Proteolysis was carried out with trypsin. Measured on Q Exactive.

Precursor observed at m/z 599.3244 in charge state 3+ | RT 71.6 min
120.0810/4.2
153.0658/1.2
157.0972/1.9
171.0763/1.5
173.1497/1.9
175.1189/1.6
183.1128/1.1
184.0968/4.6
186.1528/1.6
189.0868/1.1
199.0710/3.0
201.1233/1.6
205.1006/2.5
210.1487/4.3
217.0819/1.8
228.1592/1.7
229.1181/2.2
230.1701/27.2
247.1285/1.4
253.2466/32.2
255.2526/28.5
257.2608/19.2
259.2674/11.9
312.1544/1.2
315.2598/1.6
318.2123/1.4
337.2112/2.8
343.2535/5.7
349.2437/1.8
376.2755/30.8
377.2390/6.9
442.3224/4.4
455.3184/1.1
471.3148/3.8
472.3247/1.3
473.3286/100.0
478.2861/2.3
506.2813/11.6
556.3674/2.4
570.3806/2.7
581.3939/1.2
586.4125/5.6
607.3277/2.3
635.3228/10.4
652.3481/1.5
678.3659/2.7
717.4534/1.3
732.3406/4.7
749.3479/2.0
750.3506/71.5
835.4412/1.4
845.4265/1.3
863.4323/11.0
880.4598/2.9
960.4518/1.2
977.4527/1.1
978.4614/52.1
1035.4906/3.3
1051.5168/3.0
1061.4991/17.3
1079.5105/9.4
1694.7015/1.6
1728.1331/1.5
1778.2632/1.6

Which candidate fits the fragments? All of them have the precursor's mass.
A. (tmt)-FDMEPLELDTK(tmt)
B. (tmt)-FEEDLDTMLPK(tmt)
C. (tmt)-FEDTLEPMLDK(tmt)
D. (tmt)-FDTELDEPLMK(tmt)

(tmt)-FEEDLDTMLPK(tmt), option B.

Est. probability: 99%
Peak identities:
* 473.3286 = y2
* 750.3506 = b4
* 978.4614 = b6
* 376.2755 = y1
* 230.1701 = cleaved tag
* 1061.4991 = b7-H2O
* 506.2813 = b2
* 863.4323 = b5
* 635.3228 = b3
* 1079.5105 = b7
* 377.2390 = b1
* 586.4125 = y3
* 732.3406 = b4-H2O
* 120.0810 = imm. F
* 199.0710 = internal-DT-H2O
* 1051.5168 = a7
* 607.3277 = a3
* 478.2861 = a2
* 229.1181 = internal-DL
* 217.0819 = internal-DT
* 349.2437 = a1
* 201.1233 = internal-DL-CO
* 835.4412 = a5
* 717.4534 = y4
* 845.4265 = b5-H2O
* 960.4518 = b6-H2O
* 455.3184 = y2-H2O
* 189.0868 = internal-DT-CO